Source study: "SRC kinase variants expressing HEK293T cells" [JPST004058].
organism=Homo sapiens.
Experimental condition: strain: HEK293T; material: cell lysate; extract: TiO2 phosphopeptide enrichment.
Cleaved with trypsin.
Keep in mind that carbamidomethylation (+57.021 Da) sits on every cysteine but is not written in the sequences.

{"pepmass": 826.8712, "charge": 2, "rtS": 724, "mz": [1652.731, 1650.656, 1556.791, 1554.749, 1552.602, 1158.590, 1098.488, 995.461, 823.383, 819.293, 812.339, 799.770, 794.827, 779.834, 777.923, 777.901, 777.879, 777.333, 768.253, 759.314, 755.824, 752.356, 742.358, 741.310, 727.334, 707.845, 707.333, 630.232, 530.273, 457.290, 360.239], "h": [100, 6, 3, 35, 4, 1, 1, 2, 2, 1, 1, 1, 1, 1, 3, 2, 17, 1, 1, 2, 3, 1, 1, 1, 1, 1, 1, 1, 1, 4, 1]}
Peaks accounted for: 360.24 (y3), 457.29 (y4), 741.31 (b8-H2O), 742.36 (y16-H3PO4++), 752.36 (y7), 755.82 (y15++), 759.31 (b8), 777.88 (parent-H3PO4++), 812.34 (b9-H2O), 823.38 (y8), 995.46 (y10), 1098.49 (b13-H3PO4), 1652.73 (parent)
Peptide call: AAAGEEETAAAGS[Phospho]PGRK
Estimated confidence: 0.99
Modifications: phosphorylation on S13
Elemental formula: C63H106N21O29P
Monoisotopic mass: 1651.7203 Da
Backbone bonds with an ion: 7 of 16
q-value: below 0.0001
Source protein: CREB/ATF bZIP transcription factor (CREBZF, Q9NS37)
Location: 38-54
Protein's organism: Homo sapiens
Residues whose order the peaks leave open: A3-E7, A11-S13, G15-K17